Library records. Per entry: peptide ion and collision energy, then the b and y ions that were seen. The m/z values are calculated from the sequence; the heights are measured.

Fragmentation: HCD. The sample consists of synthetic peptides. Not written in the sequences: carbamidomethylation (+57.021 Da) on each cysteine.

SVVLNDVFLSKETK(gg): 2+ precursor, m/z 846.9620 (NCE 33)
187.108,10000 "b_2"
261.156,3301 "y_1"
286.176,9502 "b_3"
362.203,2800 "y_2"
399.260,1200 "b_4"
619.341,4299 "y_4"
628.330,1100 "b_6"
704.378,900 "y_11^2"
706.373,8101 "y_5"
819.457,4299 "y_6"
966.525,8398 "y_7"
1065.594,3000 "y_8"
1180.621,3000 "y_9"
1294.664,4099 "y_10"
1331.721,500 "b_12"
1407.748,2500 "y_11"
1506.816,600 "y_12"

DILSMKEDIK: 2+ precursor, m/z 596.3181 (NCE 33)
147.113,4167 "y_1"
229.118,7832 "b_2"
260.197,10000 "y_2"
342.202,1500 "b_3"
375.224,667 "y_3"
382.205,333 "y_6^2"
425.721,1333 "y_7^2"
429.234,1000 "b_4"
482.263,4500 "y_8^2"
538.805,667 "y_9^2"
632.361,1833 "y_5"
763.402,2333 "y_6"
817.412,1833 "b_7"
850.434,7832 "y_7"
932.439,5000 "b_8"
963.518,5498 "y_8"
1045.523,333 "b_9"

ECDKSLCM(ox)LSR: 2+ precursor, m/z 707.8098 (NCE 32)
175.119,2686 "y_1"
262.151,2686 "y_2"
290.081,3135 "b_2"
375.235,1493 "y_3"
405.107,1045 "b_3"
505.760,2686 "y_8^2"
522.270,1493 "y_4"
533.202,298 "b_4"
563.273,2090 "y_9^2"
620.234,1493 "b_5"
682.301,4626 "y_5"
733.319,597 "b_6"
795.385,4031 "y_6"
882.417,10000 "y_7"
893.349,298 "b_7"
1010.512,1791 "y_8"
1125.539,2837 "y_9"
1240.501,298 "b_10"

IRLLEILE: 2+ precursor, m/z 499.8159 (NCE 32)
148.060,4399 "y_1"
261.145,2500 "y_2"
270.192,200 "b_2"
313.205,300 "b_5^2"
383.277,100 "b_3"
496.361,600 "b_4"
625.403,9102 "b_5"
738.487,10000 "b_6"
851.571,3000 "b_7"